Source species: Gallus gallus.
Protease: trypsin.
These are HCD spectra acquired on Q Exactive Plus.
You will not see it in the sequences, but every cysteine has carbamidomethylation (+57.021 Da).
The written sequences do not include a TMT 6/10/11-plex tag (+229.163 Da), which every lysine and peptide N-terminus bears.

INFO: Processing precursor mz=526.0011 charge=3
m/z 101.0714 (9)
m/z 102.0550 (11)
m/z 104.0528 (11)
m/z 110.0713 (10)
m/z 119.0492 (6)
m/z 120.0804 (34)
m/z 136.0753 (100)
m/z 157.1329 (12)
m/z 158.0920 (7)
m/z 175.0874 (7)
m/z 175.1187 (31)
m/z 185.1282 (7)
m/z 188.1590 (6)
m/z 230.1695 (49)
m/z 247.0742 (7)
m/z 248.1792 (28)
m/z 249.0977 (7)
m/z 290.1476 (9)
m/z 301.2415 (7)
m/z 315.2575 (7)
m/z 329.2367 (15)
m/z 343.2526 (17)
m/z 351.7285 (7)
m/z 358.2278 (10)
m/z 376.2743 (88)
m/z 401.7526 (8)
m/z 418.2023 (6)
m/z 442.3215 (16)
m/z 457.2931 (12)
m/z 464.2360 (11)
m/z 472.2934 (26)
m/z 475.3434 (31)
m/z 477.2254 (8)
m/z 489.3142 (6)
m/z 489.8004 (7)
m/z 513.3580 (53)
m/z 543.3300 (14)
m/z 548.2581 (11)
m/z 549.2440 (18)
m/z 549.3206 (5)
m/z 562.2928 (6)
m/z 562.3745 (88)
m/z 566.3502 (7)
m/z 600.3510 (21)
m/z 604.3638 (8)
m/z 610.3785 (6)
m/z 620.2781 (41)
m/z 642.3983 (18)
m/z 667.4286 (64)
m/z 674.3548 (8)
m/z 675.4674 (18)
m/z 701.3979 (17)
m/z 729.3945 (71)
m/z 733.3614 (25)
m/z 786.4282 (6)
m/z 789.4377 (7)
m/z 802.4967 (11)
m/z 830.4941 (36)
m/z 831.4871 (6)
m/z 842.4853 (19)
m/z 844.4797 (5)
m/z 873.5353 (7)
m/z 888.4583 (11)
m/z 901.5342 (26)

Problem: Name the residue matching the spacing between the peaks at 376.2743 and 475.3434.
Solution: Gap 99.0691: valine (V), residue mass 99.0684.

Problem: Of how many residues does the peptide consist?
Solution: The peptide has 11 residues.

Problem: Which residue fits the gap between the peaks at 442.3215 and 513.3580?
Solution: That is a gap of 71.0365, so it matches alanine (A) (residue mass 71.0371).

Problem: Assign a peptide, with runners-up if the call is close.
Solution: VIAPGYAISVK
Match confidence: secure

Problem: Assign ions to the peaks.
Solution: 136.0753 (immonium Y), 157.1329 (IA-CO internal), 185.1282 (IA internal), 230.1695 (cleaved tag), 301.2415 (a1+), 329.2367 (b1+), 376.2743 (y1+), 442.3215 (b2+), 475.3434 (y2+), 513.3580 (b3+), 562.3745 (y3+), 667.4286 (b5+), 802.4967 (a6+), 830.4941 (b6+), 873.5353 (a7+), 901.5342 (b7+)
Probably co-isolated: LEQELLAMQDR (3+), giving 175.1187 (y1+), 290.1476 (y2+), 418.2023 (y3+), 472.2934 (b2+), 549.2440 (y4+), 600.3510 (b3+), 620.2781 (y5+), 729.3945 (b4+), 733.3614 (y6+), 842.4853 (b5+)